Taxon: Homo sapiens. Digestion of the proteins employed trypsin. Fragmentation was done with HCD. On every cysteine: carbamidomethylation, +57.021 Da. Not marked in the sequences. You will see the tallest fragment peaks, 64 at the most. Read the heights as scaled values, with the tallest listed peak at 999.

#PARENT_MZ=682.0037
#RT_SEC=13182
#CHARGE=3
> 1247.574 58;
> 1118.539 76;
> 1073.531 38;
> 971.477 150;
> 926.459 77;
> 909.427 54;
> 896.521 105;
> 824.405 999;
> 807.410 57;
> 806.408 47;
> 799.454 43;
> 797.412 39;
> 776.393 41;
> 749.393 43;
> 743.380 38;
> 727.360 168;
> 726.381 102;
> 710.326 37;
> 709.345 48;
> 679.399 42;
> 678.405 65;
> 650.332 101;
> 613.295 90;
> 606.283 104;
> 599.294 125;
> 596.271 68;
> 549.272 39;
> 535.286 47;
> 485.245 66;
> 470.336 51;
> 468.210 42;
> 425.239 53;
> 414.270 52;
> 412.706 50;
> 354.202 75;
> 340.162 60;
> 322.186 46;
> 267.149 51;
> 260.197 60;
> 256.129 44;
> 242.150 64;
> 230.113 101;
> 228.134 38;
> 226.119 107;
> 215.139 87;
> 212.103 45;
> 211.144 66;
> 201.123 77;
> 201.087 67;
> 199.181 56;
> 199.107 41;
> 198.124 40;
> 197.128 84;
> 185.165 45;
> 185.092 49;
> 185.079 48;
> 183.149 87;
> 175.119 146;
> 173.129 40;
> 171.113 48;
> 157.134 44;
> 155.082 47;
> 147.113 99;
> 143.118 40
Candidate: LQQENLAEFFPQNYFR
Estimated confidence: 99%
Next best: none
Chemical formula: C95H134N24O27
Precursor error: +2.1 ppm
Cleavages seen: 12 of 15
Protein: Telomere length regulation protein TEL2 homolog (TELO2, Q9Y4R8)
Neutral mass: 2042.989 Da
Peak assignments:
| m/z | ion |
|---|---|
| 824.405 | y6 |
| 727.360 | y5 |
| 971.477 | y7 |
| 175.119 | y1 |
| 599.294 | y4 |
| 226.119 | int PQ |
| 726.381 | b6 |
| 613.295 | b5 |
| 926.459 | b8 |
| 1118.539 | y8 |
| 596.271 | b5-NH3 |
| 201.087 | int AE |
| 485.245 | y3 |
| 242.150 | b2 |
| 340.162 | int PQN |
| 1247.574 | y9 |
| 909.427 | b8-NH3 |
| 412.706 | y6++ |
| 709.345 | b6-NH3 |
| 322.186 | y2 |
| 198.124 | int PQ-CO |
| 797.412 | b7 |
| 228.134 | int NL |
| 1073.531 | b9 |
| 710.326 | y5-NH3 |